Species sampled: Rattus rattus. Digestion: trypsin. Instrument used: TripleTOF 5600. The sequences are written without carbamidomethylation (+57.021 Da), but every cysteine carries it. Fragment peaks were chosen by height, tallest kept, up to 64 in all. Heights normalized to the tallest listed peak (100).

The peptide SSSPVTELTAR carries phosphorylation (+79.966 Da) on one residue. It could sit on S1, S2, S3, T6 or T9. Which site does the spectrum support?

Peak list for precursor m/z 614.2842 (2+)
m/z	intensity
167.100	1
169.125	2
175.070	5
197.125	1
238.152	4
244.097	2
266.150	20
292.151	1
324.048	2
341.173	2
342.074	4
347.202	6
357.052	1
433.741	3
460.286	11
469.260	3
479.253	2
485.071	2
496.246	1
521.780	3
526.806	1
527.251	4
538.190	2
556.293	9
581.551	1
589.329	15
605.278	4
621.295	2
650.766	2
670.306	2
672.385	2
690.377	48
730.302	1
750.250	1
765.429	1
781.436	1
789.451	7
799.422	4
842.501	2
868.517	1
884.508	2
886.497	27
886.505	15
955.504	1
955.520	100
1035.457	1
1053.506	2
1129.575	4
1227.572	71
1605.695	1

The location is S3: SSS(+79.97)PVTELTAR. Looking at b2 at 175.070, y9++ at 527.251 and y9 at 1053.506, the match is with S3, not with S2. S3, not S1, is consistent with b2 at 175.070, y9++ at 527.251 and y9 at 1053.506. The observation of y6 at 690.377, y7 at 789.451 and y8 at 886.497 is consistent with S3 and inconsistent with T6.

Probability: 0.99
Matched peaks:
  347.202 y3
  460.286 y4
  589.329 y5
  690.377 y6
  789.451 y7
  886.497 y8
  1053.506 y9
  527.251 y9++
  175.070 b2
  538.190 b5
  955.520 y9-H3PO4
  521.780 y10-H3PO4++
  670.306 b7-H3PO4
  605.278 precursor-H2O++